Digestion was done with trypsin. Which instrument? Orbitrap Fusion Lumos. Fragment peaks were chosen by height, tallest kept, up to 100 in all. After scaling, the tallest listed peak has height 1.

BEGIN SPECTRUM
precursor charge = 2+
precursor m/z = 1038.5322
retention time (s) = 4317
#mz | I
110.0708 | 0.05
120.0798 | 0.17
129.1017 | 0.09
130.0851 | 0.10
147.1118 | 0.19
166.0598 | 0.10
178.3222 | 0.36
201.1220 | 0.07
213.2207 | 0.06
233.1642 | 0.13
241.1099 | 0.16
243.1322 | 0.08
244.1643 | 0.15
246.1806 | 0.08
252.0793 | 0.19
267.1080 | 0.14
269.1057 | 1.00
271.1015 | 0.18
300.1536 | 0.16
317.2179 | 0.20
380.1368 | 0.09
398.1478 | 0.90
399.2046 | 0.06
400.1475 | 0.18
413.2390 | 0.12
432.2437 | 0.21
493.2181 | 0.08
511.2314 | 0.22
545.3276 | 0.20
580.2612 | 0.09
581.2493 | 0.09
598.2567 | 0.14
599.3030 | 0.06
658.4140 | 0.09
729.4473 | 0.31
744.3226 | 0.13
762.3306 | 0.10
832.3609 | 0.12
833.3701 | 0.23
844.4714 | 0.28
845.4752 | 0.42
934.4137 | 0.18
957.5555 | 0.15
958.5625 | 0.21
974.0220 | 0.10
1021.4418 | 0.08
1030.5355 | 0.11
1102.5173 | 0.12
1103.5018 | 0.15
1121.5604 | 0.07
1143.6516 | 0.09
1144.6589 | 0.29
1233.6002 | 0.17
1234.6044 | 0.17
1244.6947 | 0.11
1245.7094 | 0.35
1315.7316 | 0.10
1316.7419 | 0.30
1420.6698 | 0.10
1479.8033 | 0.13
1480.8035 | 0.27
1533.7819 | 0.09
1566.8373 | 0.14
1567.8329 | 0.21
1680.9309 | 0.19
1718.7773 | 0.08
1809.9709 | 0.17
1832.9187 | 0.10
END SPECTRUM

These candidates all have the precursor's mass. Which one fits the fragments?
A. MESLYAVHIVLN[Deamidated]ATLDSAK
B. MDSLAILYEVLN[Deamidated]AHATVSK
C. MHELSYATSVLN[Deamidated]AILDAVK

Option C.

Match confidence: 99%
Labelled peaks:
  147.1118 y(1)
  246.1806 y(2)
  317.2179 y(3)
  432.2437 y(4)
  545.3276 y(5)
  658.4140 y(6)
  729.4473 y(7)
  844.4714 y(8)
  957.5555 y(9)
  1143.6516 y(11)
  1244.6947 y(12)
  1315.7316 y(13)
  269.1057 b(2)
  398.1478 b(3)
  511.2314 b(4)
  598.2567 b(5)
  832.3609 b(7)
  129.1017 y(1)-18
  130.0851 y(1)-17
  380.1368 b(3)-18
  493.2181 b(4)-18
  241.1099 a(2)
  201.1220 internal LS
  243.1322 internal EL
  267.1080 internal HE
  300.1536 internal LN[Deamidated]A
  413.2390 internal LN[Deamidated]AI
  110.0708 Imm-H